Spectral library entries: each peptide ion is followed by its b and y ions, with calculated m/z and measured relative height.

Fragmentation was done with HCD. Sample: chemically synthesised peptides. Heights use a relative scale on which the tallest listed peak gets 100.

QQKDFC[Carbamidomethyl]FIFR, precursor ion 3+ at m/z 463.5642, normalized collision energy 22
m/z 582.340 intensiteit 100 y4
m/z 435.271 intensiteit 84 y3
m/z 322.187 intensiteit 52 y2
m/z 566.784 intensiteit 23 y8++
m/z 647.315 intensiteit 17 b5
m/z 324.161 intensiteit 15 b5++
m/z 291.674 intensiteit 13 y4++
m/z 742.370 intensiteit 11 y5
m/z 371.689 intensiteit 10 y5++
m/z 218.139 intensiteit 7 y3++
m/z 404.176 intensiteit 7 b6++
m/z 175.119 intensiteit 6 y1
m/z 630.813 intensiteit 4 y9++
m/z 445.223 intensiteit 4 y6++
m/z 477.711 intensiteit 4 b7++
m/z 257.124 intensiteit 3 b2
m/z 807.345 intensiteit 2 b6
m/z 1004.466 intensiteit 1 y7
m/z 500.246 intensiteit 1 b4
m/z 534.253 intensiteit 1 b8++
m/z 954.414 intensiteit 1 b7

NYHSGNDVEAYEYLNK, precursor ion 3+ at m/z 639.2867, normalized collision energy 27
m/z 788.296 intensiteit 100 b7
m/z 1029.489 intensiteit 60 y8
m/z 900.446 intensiteit 53 y7
m/z 829.409 intensiteit 49 y6
m/z 666.346 intensiteit 39 y5
m/z 394.652 intensiteit 35 b7++
m/z 887.364 intensiteit 33 b8
m/z 537.303 intensiteit 28 y4
m/z 261.156 intensiteit 22 y2
m/z 1016.407 intensiteit 20 b9
m/z 1087.444 intensiteit 19 b10
m/z 508.707 intensiteit 17 b9++
m/z 374.240 intensiteit 14 y3
m/z 147.113 intensiteit 12 y1
m/z 444.186 intensiteit 9 b8++
m/z 673.269 intensiteit 6 b6
m/z 544.226 intensiteit 6 b10++
m/z 415.208 intensiteit 6 y6++
m/z 622.296 intensiteit 4 y10++
m/z 502.204 intensiteit 3 b4
m/z 690.279 intensiteit 3 b12++
m/z 278.114 intensiteit 2 b2
m/z 450.727 intensiteit 2 y7++
m/z 1250.507 intensiteit 2 b11
m/z 625.757 intensiteit 2 b11++
m/z 751.344 intensiteit 2 y13++
m/z 559.226 intensiteit 2 b5
m/z 564.782 intensiteit 2 y9++

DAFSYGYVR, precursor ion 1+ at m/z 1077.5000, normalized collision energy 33
m/z 962.473 intensiteit 100 y8
m/z 175.119 intensiteit 40 y1
m/z 421.172 intensiteit 14 b4
m/z 334.140 intensiteit 13 b3
m/z 641.257 intensiteit 11 b6
m/z 657.336 intensiteit 7 y5
m/z 494.272 intensiteit 6 y4
m/z 187.071 intensiteit 5 b2
m/z 744.367 intensiteit 5 y6
m/z 274.187 intensiteit 5 y2
m/z 804.320 intensiteit 5 b7
m/z 891.436 intensiteit 4 y7
m/z 584.235 intensiteit 3 b5
m/z 437.251 intensiteit 2 y3
m/z 903.388 intensiteit 1 b8

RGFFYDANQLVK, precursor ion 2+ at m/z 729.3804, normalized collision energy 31
m/z 786.357 intensiteit 100 b6
m/z 1099.496 intensiteit 93 b9
m/z 550.251 intensiteit 85 b9++
m/z 147.113 intensiteit 74 y1
m/z 246.181 intensiteit 73 y2
m/z 486.222 intensiteit 61 b8++
m/z 1212.580 intensiteit 60 b10
m/z 857.394 intensiteit 49 b7
m/z 971.437 intensiteit 47 b8
m/z 1311.648 intensiteit 34 b11
m/z 671.330 intensiteit 32 b5
m/z 429.201 intensiteit 26 b7++
m/z 508.267 intensiteit 25 b4
m/z 359.265 intensiteit 23 y3
m/z 606.793 intensiteit 21 b10++
m/z 393.682 intensiteit 9 b6++
m/z 361.198 intensiteit 7 b3
m/z 487.324 intensiteit 5 y4
m/z 601.367 intensiteit 4 y5
m/z 1301.652 intensiteit 3 y11
m/z 950.494 intensiteit 3 y8
m/z 656.328 intensiteit 3 b11++
m/z 214.130 intensiteit 2 b2
m/z 1097.563 intensiteit 1 y9

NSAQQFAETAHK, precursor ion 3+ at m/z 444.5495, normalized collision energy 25
m/z 656.336 intensiteit 100 y6
m/z 585.299 intensiteit 84 y5
m/z 565.783 intensiteit 76 y10++
m/z 609.299 intensiteit 60 y11++
m/z 803.405 intensiteit 50 y7
m/z 456.257 intensiteit 47 y4
m/z 202.082 intensiteit 46 b2
m/z 931.463 intensiteit 30 y8
m/z 529.237 intensiteit 29 b5
m/z 402.206 intensiteit 29 y7++
m/z 530.265 intensiteit 27 y9++
m/z 466.235 intensiteit 26 y8++
m/z 284.172 intensiteit 18 y2
m/z 328.672 intensiteit 16 y6++
m/z 147.113 intensiteit 14 y1
m/z 273.119 intensiteit 13 b3
m/z 355.209 intensiteit 13 y3
m/z 676.305 intensiteit 11 b6
m/z 401.178 intensiteit 10 b4
m/z 228.632 intensiteit 5 y4++
m/z 293.153 intensiteit 4 y5++
m/z 747.342 intensiteit 2 b7
m/z 1059.522 intensiteit 1 y9
m/z 593.268 intensiteit 1 b11++

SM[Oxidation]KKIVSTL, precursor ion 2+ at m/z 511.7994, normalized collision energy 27
m/z 446.252 intensiteit 100 b8++
m/z 703.417 intensiteit 98 b6
m/z 233.150 intensiteit 76 y2
m/z 788.524 intensiteit 75 y7
m/z 790.449 intensiteit 48 b7
m/z 235.075 intensiteit 38 b2
m/z 132.102 intensiteit 33 y1
m/z 320.182 intensiteit 28 y3
m/z 604.349 intensiteit 27 b5
m/z 891.497 intensiteit 25 b8
m/z 660.429 intensiteit 24 y6
m/z 468.283 intensiteit 16 y8++
m/z 491.265 intensiteit 13 b4
m/z 395.728 intensiteit 12 b7++
m/z 352.212 intensiteit 10 b6++
m/z 394.766 intensiteit 9 y7++
m/z 419.250 intensiteit 6 y4
m/z 363.170 intensiteit 6 b3